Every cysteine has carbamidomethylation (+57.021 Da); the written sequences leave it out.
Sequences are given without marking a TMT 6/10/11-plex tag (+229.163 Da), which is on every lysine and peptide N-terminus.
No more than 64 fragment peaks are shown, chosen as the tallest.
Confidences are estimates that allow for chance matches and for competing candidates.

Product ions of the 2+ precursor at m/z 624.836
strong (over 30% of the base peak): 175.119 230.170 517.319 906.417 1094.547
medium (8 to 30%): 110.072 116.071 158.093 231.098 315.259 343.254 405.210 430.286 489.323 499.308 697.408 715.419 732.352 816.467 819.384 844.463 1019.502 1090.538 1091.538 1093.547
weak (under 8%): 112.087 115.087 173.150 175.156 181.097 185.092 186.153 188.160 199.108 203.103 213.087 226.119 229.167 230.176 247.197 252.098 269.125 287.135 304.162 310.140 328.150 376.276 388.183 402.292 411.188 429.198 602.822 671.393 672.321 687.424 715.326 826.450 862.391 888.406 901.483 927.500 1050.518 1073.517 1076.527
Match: ISSPTETER 99%
Mods: only the fixed ones
Formula: C49[13C]4H90N13[15N]O20
Intensity explained: 71%
Backbone bonds with an ion: 7 of 8
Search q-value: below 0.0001
From protein: Protein S100-A11 (S100A11, P31949)
Taxon: Homo sapiens
Residues whose order the peaks leave open: P4-T5
Explained peaks: 112.09 is imm(R-NH3), 158.09 is y1-NH3, 175.12 is y1, 181.10 is internal PT-H2O, 185.09 is internal SP, 199.11 is internal PT, 203.10 is internal TE-CO, 213.09 is internal TE-H2O, 230.17 is intact tag, 231.10 is internal TE, 287.14 is y2-NH3, 304.16 is y2, 310.14 is internal PTE-H2O, 315.26 is a1, 328.15 is internal PTE, 343.25 is b1, 388.18 is y3-NH3, 402.29 is a2, 405.21 is y3, 429.20 is internal PTET, 430.29 is b2, 489.32 is a3, 499.31 is b3-H2O, 517.32 is b3, 687.42 is a5, 697.41 is b5-H2O, 715.33 is y6-NH3, 715.42 is b5, 732.35 is y6, 816.47 is a6, 819.38 is y7, 826.45 is b6-H2O, 844.46 is b6, 888.41 is y8-H2O, 906.42 is y8, 927.50 is b7-H2O

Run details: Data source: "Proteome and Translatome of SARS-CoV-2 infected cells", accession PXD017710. Biological source: Homo sapiens. Sample details: run type: fraction series; material: cells; fraction: 7. Enzyme used for proteolysis: trypsin. MS/MS on Q Exactive HF, fragmentation by HCD.